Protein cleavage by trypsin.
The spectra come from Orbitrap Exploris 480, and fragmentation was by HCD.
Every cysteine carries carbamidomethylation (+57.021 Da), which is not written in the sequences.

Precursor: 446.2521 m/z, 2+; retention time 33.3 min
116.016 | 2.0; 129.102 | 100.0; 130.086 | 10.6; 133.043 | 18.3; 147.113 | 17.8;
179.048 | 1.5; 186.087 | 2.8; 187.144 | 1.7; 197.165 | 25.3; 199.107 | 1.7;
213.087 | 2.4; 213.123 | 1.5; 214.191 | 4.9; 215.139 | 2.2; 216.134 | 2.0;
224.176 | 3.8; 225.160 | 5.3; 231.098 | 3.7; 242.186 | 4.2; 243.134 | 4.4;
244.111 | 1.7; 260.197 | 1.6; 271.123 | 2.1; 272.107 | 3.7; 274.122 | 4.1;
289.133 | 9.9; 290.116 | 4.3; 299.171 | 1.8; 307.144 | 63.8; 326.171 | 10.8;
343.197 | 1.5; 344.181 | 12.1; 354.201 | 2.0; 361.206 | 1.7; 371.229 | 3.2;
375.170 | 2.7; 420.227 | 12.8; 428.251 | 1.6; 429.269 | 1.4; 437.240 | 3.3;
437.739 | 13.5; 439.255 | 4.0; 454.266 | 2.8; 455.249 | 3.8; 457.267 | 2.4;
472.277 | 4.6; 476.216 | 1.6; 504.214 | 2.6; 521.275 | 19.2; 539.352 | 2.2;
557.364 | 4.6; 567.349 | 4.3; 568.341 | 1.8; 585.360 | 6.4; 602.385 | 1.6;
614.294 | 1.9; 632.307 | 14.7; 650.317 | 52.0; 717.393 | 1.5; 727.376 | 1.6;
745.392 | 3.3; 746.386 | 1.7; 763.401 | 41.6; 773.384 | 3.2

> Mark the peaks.
y1 at 147.113, y2 at 307.144, y3 at 420.227, y4 at 521.275, y5 at 650.317, y6 at 763.401, b2 at 242.186, b3 at 371.229, b4 at 472.277, b5 at 585.360, b6 at 745.392, y1-H2O at 129.102, y1-NH3 at 130.086, y2-H2O at 289.133, y2-NH3 at 290.116, y5-H2O at 632.307, b2-H2O at 224.176, b2-NH3 at 225.160, b3-NH3 at 354.201, b4-H2O at 454.266, b4-NH3 at 455.249, b5-H2O at 567.349, b6-H2O at 727.376, a2 at 214.191, a5 at 557.364, a6 at 717.393, p-NH3++ at 437.739, internal TI-CO at 187.144, internal ET-H2O at 213.087, internal TI at 215.139, internal ET at 231.098, internal IE at 243.134, internal IC at 274.122, internal IET-H2O at 326.171, internal IET at 344.181, internal TIC at 375.170, internal IETI at 457.267, internal ETIC at 504.214, C(cam) immonium at 133.043

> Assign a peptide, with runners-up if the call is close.
KIETICK (99%)

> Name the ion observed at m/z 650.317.
The identity of the m/z 650.317 peak is y5: the last 5 residues (ETICK), charge 1+.

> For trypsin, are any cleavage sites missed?
1 (after K1).